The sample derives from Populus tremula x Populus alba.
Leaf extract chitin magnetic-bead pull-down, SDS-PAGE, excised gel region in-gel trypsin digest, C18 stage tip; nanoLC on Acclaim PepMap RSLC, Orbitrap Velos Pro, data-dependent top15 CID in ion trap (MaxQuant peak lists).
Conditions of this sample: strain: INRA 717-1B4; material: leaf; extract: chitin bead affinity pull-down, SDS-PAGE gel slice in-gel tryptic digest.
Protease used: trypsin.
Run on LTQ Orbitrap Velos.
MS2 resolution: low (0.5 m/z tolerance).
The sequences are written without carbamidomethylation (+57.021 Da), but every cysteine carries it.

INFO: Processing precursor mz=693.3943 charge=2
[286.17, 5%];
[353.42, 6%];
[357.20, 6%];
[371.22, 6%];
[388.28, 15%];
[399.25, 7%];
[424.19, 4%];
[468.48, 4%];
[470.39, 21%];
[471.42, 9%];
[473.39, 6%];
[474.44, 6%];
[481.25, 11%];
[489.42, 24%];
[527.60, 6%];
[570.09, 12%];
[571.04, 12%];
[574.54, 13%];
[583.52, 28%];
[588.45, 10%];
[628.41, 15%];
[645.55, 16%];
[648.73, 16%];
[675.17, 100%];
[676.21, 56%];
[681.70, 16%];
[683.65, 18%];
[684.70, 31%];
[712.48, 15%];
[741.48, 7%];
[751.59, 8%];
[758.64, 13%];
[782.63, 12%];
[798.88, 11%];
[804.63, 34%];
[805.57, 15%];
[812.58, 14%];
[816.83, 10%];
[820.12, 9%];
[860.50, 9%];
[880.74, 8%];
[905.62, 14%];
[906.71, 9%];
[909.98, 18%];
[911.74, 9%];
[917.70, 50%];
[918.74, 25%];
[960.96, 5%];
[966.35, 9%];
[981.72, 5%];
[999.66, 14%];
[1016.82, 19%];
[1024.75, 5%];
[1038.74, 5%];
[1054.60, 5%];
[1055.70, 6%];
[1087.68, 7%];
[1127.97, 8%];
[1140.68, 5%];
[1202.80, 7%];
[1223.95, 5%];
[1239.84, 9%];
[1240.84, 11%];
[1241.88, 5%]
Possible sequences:
1. [Gln->pyro-Glu]-QQQIFLATQVVK [0.90]
Formula: C64H104N16O18
Mass error: +1.9 ppm
Intensity explained: 19%
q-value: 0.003
Measured neutral mass: 1384.774 Da
Fragment ions: 473.39: y4 | 481.25: b4 | 574.54: y5 | 628.41: b5 | 645.55: y6 | 684.70: prec-H2O++ | 741.48: b6 | 758.64: y7 | 812.58: b7 | 905.62: y8 | 906.71: y8 isotope | 1024.75: b9-NH3 | 1140.68: b10 | 1239.84: b11